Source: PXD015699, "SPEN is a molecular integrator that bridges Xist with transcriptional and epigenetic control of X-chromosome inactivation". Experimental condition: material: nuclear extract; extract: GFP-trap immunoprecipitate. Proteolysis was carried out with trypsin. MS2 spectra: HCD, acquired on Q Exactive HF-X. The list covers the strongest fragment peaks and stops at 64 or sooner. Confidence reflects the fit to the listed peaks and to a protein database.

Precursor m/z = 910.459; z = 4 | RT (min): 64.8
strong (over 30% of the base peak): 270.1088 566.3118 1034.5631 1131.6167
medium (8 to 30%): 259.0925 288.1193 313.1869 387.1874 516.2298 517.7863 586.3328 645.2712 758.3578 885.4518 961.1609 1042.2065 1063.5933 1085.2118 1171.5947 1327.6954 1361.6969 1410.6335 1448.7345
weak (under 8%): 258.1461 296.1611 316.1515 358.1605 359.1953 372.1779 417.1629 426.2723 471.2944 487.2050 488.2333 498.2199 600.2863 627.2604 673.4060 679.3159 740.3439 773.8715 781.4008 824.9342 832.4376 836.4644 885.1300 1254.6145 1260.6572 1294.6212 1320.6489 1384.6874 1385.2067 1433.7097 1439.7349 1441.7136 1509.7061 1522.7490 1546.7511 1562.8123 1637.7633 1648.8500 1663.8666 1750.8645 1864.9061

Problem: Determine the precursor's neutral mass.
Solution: In daltons, 3637.807, from (m/z − 1.00728) × 4.

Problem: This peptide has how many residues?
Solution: 32 amino acid residues.

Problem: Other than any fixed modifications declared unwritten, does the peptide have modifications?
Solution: Negative.

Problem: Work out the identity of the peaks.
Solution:
mz,ion
566.3118,y9^2
1131.6167,y9
1034.5631,y8
270.1088,b3-H2O
288.1193,b3
961.1609,y25^3
645.2712,b6
1448.7345,y12
387.1874,b4
758.3578,b7
517.7863,y8^2
259.0925,int(EE)
1361.6969,y11
516.2298,b5
1260.6572,y10
358.1605,int(EVE)
359.1953,a4
885.1300,y23^3
372.1779,int(EEI)
627.2604,b6-H2O
836.4644,y6
824.9342,y14^2
740.3439,b7-H2O
316.1515,int(SEV)
1254.6145,b23^2
1384.6874,y24^2
498.2199,b5-H2O
673.4060,y5
1648.8500,y14
1294.6212,b24-NH3^2
296.1611,int(PPT)
258.1461,y2-NH3
488.2333,a5
487.2050,int(EVEE)

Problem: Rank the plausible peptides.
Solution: ASEVEEILDGNDEKYKAVSISTEPPTYLREQK
Estimated confidence: 0.99

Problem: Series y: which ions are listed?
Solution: y5, y6, y8, y9, y10, y11, y12, y14, y23, y24 and y25.

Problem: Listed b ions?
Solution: b3, b4, b5, b6, b7 and b23.

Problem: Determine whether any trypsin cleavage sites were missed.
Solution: 3 skipped, after K14, K16 and R29.

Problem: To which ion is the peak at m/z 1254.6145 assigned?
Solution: What appears at m/z 1254.6145 is b23^2, namely the first 23 residues (ASEVEEILDGNDEKYKAVSISTE), charge 2+.